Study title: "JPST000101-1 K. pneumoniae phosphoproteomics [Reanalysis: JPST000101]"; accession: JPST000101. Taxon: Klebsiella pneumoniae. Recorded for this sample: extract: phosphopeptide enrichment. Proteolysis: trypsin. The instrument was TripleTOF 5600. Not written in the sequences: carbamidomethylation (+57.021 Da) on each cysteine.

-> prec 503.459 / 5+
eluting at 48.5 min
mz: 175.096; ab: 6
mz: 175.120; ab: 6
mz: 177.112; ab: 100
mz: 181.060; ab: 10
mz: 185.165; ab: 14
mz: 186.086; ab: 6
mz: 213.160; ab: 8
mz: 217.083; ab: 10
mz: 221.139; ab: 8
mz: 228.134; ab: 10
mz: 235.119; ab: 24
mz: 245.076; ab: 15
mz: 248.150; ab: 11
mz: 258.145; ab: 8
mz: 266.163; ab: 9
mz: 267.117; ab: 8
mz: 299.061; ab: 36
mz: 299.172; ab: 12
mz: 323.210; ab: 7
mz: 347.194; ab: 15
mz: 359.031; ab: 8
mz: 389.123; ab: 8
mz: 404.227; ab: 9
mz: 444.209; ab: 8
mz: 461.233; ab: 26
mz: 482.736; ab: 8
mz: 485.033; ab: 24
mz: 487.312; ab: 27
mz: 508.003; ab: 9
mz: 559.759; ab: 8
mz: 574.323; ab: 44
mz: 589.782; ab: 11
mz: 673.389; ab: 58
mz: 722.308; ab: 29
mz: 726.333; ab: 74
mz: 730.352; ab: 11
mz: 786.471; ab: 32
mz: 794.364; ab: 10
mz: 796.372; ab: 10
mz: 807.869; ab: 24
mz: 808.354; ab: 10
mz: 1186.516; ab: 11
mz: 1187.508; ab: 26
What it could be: {"HKAEYTPHVDTGDYIIVLNAEK": 0.99}
Elemental formula: C113H173N29O36
Calculated mass: 2512.2598 Da
Backbone bonds with an ion: 11 of 21
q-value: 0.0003
From protein: Large ribosomal subunit protein uL13 (rplM, A6TEN9)
Location: 40-61
Taxon: Klebsiella pneumoniae
Precursor neutral mass: 2512.259 Da
Stretches of unproven order: H1-K2, A3-T6, P7-H8, V9-D10, T11-D13, A20-K22
Ions assigned:
mz: 175.096; ab: 6; label: unknown
mz: 175.120; ab: 6; label: unknown
mz: 177.112; ab: 100; label: unknown
mz: 181.060; ab: 10; label: unknown
mz: 185.165; ab: 14; label: IV-28 internal
mz: 186.086; ab: 6; label: NA internal
mz: 213.160; ab: 8; label: IV internal
mz: 217.083; ab: 10; label: DT internal
mz: 221.139; ab: 8; label: unknown
mz: 228.134; ab: 10; label: LN internal
mz: 235.119; ab: 24; label: PH internal
mz: 245.076; ab: 15; label: unknown
mz: 248.150; ab: 11; label: b2-18
mz: 258.145; ab: 8; label: y2-18
mz: 266.163; ab: 9; label: b2
mz: 267.117; ab: 8; label: unknown
mz: 299.061; ab: 36; label: unknown
mz: 299.172; ab: 12; label: LNA internal
mz: 323.210; ab: 7; label: unknown
mz: 347.194; ab: 15; label: y3
mz: 359.031; ab: 8; label: unknown
mz: 389.123; ab: 8; label: unknown
mz: 404.227; ab: 9; label: unknown
mz: 444.209; ab: 8; label: y4-17
mz: 461.233; ab: 26; label: y4
mz: 482.736; ab: 8; label: b8^2
mz: 485.033; ab: 24; label: unknown
mz: 487.312; ab: 27; label: unknown
mz: 508.003; ab: 9; label: unknown
mz: 559.759; ab: 8; label: unknown
mz: 574.323; ab: 44; label: y5
mz: 589.782; ab: 11; label: b10^2
mz: 673.389; ab: 58; label: y6
mz: 722.308; ab: 29; label: unknown
mz: 726.333; ab: 74; label: b13^2
mz: 730.352; ab: 11; label: b6
mz: 786.471; ab: 32; label: y7
mz: 794.364; ab: 10; label: unknown
mz: 796.372; ab: 10; label: unknown
mz: 807.869; ab: 24; label: b14^2
mz: 808.354; ab: 10; label: unknown
mz: 1186.516; ab: 11; label: unknown
mz: 1187.508; ab: 26; label: unknown